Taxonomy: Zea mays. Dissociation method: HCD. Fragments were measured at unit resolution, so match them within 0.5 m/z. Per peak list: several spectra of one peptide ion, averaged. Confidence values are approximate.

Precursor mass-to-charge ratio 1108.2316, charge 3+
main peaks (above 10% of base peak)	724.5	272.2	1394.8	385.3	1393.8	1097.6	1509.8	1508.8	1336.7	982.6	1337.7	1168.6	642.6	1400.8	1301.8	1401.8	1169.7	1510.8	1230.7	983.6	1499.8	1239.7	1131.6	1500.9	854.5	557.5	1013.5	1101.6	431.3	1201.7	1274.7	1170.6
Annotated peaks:
* 272.2 = y(2)
* 385.3 = y(3)
* 557.5 = b(11)-18^2+
* 724.5 = y(6)
* 982.6 = y(8)
* 983.6 = y(8) isotope
* 1097.6 = y(9)
* 1131.6 = b(11)
* 1168.6 = y(10)
* 1169.7 = y(10) isotope
* 1230.7 = b(12)
* 1239.7 = y(11)
* 1301.8 = b(13)
* 1336.7 = y(12)
* 1337.7 = y(12) isotope
* 1393.8 = y(13)
* 1394.8 = y(13) isotope
* 1400.8 = b(14)
* 1401.8 = b(14) isotope
* 1499.8 = b(15)
* 1500.9 = b(15) isotope
* 1508.8 = y(14)
* 1509.8 = y(14) isotope
Likeliest peptide: SLPALRGEYGSVAVVDSIDGPAADEEPLEIPR, 0.99
Modified residues: none | Formula: C145H232N38O51 | Explained intensity: 86%